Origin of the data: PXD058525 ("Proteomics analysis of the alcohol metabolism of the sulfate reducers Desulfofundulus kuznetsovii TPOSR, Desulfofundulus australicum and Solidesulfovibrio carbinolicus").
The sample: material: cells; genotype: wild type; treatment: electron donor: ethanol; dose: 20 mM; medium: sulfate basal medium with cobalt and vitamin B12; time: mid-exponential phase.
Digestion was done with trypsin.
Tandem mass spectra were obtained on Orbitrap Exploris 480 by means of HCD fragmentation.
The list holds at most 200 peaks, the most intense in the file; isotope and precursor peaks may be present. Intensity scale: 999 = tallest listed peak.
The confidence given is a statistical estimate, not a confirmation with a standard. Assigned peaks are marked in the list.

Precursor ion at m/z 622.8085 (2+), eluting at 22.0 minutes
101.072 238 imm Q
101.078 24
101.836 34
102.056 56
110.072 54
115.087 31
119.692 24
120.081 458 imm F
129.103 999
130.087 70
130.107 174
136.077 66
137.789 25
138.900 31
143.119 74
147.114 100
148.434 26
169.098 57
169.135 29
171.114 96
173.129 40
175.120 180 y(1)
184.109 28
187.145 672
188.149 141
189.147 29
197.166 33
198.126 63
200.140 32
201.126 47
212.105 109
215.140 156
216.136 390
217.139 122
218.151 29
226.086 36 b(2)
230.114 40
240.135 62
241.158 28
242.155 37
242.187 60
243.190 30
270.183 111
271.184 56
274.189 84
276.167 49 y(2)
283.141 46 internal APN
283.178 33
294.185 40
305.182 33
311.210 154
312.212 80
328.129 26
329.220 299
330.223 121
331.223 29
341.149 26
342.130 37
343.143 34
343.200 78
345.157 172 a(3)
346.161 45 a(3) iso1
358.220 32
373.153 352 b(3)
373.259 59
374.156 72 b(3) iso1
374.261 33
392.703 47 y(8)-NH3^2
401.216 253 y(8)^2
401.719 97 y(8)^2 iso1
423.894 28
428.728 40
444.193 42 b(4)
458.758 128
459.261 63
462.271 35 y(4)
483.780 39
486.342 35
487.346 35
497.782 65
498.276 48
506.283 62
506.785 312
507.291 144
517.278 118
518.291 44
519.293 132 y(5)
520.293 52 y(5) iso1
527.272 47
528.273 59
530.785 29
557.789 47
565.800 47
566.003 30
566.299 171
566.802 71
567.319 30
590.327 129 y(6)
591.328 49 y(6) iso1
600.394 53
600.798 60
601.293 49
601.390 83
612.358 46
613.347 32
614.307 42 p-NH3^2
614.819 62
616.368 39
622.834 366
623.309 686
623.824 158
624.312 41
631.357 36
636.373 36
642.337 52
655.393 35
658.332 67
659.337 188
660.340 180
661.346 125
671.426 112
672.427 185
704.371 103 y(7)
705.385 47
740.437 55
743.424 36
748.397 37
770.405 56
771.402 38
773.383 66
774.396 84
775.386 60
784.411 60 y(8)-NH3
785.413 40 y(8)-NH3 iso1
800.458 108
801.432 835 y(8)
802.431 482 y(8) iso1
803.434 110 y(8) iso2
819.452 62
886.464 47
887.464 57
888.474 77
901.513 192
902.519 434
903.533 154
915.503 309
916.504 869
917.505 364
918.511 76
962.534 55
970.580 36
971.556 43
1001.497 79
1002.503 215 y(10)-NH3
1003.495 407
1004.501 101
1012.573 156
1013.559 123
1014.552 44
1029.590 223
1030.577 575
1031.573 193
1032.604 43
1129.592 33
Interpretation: [Gln->pyro-Glu]-QNFAPNAGSVTR - 0.99
Modifications: cyclisation to pyroglutamate on the N-terminus
Elemental formula: C53H81N17O18
Theoretical neutral mass: 1243.5945 Da
Intensity explained: 22%
Probable co-eluting peptide: TIQTEANLVVR, charge 2, m/z 622.36; its peaks: b(2) = 215.140, y(2) = 274.189, b(3) = 343.200, y(3) = 373.259, y(4) = 486.342, y(6) = 671.426, y(8) = 901.513